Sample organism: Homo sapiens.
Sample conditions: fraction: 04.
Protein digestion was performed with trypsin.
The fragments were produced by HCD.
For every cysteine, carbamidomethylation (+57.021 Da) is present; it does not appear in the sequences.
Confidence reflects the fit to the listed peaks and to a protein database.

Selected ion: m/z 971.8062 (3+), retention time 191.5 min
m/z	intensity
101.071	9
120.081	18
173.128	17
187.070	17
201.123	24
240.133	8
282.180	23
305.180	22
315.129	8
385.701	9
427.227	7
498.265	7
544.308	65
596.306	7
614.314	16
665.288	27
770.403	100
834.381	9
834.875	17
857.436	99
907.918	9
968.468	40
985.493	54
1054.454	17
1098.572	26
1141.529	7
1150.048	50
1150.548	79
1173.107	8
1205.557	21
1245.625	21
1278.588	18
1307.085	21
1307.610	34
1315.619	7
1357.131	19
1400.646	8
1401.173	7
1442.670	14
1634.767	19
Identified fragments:
305.18,y3
544.31,y6
770.40,y8
385.70,y8++
857.44,y9
985.49,y10
1098.57,y11
1245.63,y12
1150.05,y21++
1307.09,y24++
201.12,b2
614.31,b6
1278.59,b12
834.38,b15++
907.92,b16++
968.47,y10-NH3
1141.53,y21-NH3++
1205.56,y22-NH3++
282.18,b3-H2O
596.31,b6-H2O
173.13,a2
187.07,int. GE
240.13,int. PAA
315.13,int. GEQ
665.29,int. PDVTHD
101.07,imm. Q
120.08,imm. F
1150.55,y21++ 13C
Top candidate: LSVGEQPDVTHDPYEFLQSPEPAASAK as its M+1 isotope (0.90)
Intensity explained: 83%
Cleavages seen: 11 of 26
Protein match: Bromodomain-containing protein 9 (BRD9, Q9H8M2)
Protein positions: 570-596
Observed mass: 2912.397 Da (M+1 peak)
Order not shown by the fragments: L1-S2, G4-Q6, P7-D12, P13-E15, P20-E21, P22-A24, S25-K27